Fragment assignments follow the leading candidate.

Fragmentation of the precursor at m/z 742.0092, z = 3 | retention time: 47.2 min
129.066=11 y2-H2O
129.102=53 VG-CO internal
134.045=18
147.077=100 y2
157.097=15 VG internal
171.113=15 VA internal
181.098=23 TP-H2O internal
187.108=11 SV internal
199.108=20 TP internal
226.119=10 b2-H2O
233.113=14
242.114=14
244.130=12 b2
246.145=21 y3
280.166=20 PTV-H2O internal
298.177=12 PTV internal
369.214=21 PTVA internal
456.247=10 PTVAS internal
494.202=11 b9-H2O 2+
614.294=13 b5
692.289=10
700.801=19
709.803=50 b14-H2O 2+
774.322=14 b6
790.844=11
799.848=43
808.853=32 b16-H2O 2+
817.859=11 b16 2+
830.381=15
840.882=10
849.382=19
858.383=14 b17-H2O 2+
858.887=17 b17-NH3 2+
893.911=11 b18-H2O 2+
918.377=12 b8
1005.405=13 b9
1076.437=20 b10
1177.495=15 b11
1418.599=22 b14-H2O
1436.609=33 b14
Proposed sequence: DKNQQC(+57.02)GSSATGTTPTVASSVGA
Probability correct: 0.99
Modifications: carbamidomethylation on C6 | Theoretical neutral mass: 2223.0074 Da | Mass error: -0.7 ppm | Matched intensity: 79% | Source protein: Ankyrin repeat domain-containing protein 17 isoform X1 (LOC113496677, A0A7E5VUF2) | Protein positions: 172-194 | Order not fixed by the main ion series: D1-K2, N3-Q5, G7-S8, G12-T14, P15-T16, V17-S20, G22-A23

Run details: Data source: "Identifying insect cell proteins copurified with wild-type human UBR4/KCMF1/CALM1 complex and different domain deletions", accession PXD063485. Source organism: Trichoplusia ni. Protease: Asp-N. The peptide ions were fragmented by HCD; the mass spectrometer was Orbitrap Exploris 480.